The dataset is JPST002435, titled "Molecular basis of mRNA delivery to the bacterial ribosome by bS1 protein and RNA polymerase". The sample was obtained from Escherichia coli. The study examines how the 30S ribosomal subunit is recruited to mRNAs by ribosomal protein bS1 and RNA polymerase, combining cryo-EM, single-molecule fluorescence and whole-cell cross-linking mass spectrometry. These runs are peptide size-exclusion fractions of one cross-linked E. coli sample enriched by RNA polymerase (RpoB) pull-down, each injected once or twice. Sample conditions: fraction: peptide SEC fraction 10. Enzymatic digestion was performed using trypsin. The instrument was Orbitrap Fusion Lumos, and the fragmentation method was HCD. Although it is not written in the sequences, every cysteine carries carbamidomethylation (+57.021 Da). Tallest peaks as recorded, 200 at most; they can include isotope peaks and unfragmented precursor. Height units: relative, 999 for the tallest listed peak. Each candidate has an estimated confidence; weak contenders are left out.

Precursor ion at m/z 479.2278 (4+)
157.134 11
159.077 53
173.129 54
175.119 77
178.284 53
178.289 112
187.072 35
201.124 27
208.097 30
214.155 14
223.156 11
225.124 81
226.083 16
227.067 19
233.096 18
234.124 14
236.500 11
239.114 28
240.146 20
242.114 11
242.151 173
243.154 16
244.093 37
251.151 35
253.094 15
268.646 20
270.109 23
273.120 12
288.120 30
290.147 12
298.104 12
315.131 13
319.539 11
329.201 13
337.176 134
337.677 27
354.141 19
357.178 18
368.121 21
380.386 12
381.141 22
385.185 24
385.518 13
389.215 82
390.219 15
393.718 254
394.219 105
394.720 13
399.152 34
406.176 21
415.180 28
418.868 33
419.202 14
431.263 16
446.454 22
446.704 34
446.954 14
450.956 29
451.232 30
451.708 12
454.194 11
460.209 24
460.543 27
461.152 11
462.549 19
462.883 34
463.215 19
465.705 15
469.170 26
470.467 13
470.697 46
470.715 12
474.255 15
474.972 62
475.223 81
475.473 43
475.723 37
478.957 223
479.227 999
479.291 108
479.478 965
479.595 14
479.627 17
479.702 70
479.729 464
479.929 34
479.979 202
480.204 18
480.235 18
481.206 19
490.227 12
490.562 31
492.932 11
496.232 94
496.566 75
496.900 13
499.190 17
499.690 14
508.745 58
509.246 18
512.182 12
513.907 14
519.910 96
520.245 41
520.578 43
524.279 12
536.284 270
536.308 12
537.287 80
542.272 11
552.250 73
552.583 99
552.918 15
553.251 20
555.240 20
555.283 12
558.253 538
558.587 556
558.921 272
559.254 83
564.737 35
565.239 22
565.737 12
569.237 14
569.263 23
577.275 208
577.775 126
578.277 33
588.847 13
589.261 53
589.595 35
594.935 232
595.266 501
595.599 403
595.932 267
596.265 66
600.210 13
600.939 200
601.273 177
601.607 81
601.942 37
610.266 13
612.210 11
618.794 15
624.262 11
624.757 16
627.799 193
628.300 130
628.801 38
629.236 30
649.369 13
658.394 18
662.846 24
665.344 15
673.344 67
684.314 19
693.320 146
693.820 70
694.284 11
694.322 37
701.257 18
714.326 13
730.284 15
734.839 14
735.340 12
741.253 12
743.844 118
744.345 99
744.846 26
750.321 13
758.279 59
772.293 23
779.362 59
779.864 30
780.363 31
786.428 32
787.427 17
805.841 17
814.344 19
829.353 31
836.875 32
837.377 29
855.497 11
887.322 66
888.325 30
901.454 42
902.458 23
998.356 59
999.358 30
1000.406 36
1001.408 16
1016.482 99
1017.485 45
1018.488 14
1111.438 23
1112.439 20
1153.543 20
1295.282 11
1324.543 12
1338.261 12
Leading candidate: IQDATMTHDDLHFVDR (99%)
Modifications: none; Precursor error: +4.3 ppm; Cleavages seen: 15 of 15; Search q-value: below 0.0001; Protein: Chromosome partition protein MukF (mukF, Q8XDG2); Protein positions: 236-251; Species: Escherichia coli; Neutral mass: 1912.882 Da; Residues whose order the peaks leave open: none
Peak labels:
479.227	p(4+)
479.478	p(4+) isotope
558.587	y(14)(3+) isotope
558.253	y(14)(3+)
558.921	y(14)(3+) 2nd isotope
536.284	y(4)
393.718	y(6)(2+)
577.275	y(9)(2+)
600.939	y(15)(3+)
627.799	y(10)(2+)
601.273	y(15)(3+) isotope
242.151	b(2)
693.320	y(11)(2+)
337.176	y(5)(2+)
628.300	y(10)(2+) isotope
577.775	y(9)(2+) isotope
743.844	y(12)(2+)
394.219	y(6)(2+) isotope
744.345	y(12)(2+) isotope
1016.482	y(8)
519.910	y(13)(3+)
496.232	y(12)(3+)
559.254	y(14)(3+) 3rd isotope
389.215	y(3)
225.124	b(2)-17
601.607	y(15)(3+) 2nd isotope
475.223	p-17(4+) isotope
537.287	y(4) isotope
175.119	y(1)
496.566	y(12)(3+) isotope
693.820	y(11)(2+) isotope
673.344	y(5)
474.972	p-17(4+)
779.362	y(13)(2+)
508.745	y(8)(2+)
159.077	internal DA-28
1017.485	y(8) isotope
475.473	p-17(4+) 2nd isotope
520.578	y(13)(3+) 2nd isotope
901.454	y(7)
520.245	y(13)(3+) isotope
628.801	y(10)(2+) 2nd isotope
694.322	y(11)(2+) 2nd isotope
601.942	y(15)(3+) 3rd isotope
244.093	internal QD
475.723	p-17(4+) 3rd isotope
564.737	b(10)(2+)
187.072	internal DA
251.151	internal LH
418.868	y(10)(3+)
578.277	y(9)(2+) 2nd isotope
786.428	y(6)
836.875	y(14)(2+)
780.363	y(13)(2+) 2nd isotope
288.120	internal DAT
451.232	y(7)(2+)
779.864	y(13)(2+) isotope
837.377	y(14)(2+) isotope
450.956	y(15)(4+)
239.114	internal TH
460.543	b(12)(3+) isotope
337.677	y(5)(2+) isotope
744.846	y(12)(2+) 2nd isotope
469.170	internal THDD
460.209	b(12)(3+)
385.185	y(9)(3+)
902.458	y(7) isotope
1111.438	b(10)-17
270.109	internal DAT-18
565.239	b(10)(2+) isotope
368.121	internal HDD
268.646	y(4)(2+)
1112.439	b(10)-17 isotope
1153.543	y(9)
462.549	y(11)(3+)
684.314	y(11)-18(2+)
481.206	internal HDDL
354.141	internal THD
233.096	internal TM
357.178	b(3)
509.246	y(8)(2+) isotope
787.427	y(6) isotope
243.154	b(2) isotope
253.094	internal HD
618.794	y(10)-18(2+)
390.219	y(3) isotope
419.202	y(10)(3+) isotope
214.155	a(2)
734.839	y(12)-18(2+)
1018.488	y(8) 2nd isotope
496.900	y(12)(3+) 2nd isotope
385.518	y(9)(3+) isotope
394.720	y(6)(2+) 2nd isotope
315.131	internal QDA
290.147	y(2)
735.340	y(12)-18(2+) isotope
565.737	b(10)(2+) 2nd isotope
273.120	y(2)-17
223.156	internal LH-28